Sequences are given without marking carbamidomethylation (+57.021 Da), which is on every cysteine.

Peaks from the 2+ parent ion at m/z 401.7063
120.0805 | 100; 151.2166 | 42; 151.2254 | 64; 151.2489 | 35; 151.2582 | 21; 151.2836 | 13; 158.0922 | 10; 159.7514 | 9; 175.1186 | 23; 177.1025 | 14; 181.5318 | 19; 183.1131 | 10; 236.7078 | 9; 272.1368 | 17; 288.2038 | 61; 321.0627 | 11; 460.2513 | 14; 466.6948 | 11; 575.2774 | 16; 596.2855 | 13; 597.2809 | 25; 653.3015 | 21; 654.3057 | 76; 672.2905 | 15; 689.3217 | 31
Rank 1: INDGDLR 0.99
Molecular formula: C32H55N11O13; Calculated monoisotopic mass: 801.3981 Da; Share of listed intensity explained: 25%; Cleavages seen: 5 of 6; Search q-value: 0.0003; Protein: Partitioning defective 3 homolog (PARD3, Q8TEW0); Observed mass: 801.398 Da; Stretches of unproven order: G4-D5
Fragment assignments: y1-NH3 (158.0922) | y1 (175.1186) | y2 (288.2038) | y4 (460.2513) | y5 (575.2774) | y6-NH3 (672.2905) | y6 (689.3217)

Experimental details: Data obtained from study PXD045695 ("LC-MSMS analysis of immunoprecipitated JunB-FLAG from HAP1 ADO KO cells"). The biological source of the sample is Homo sapiens. Conditions of this sample: strain: HAP1; material: cells; genotype: ADO knockout, transfected with JUNB-FLAG plasmid; health: chronic myelogenous leukemia derived cell line; treatment: non-targeting control siRNA; dose: 25 nM siRNA; medium: IMDM; extract: JUNB-FLAG immunoprecipitation (Flag-Trap), Arg-C digest. MS/MS on Orbitrap Eclipse, fragmentation by HCD.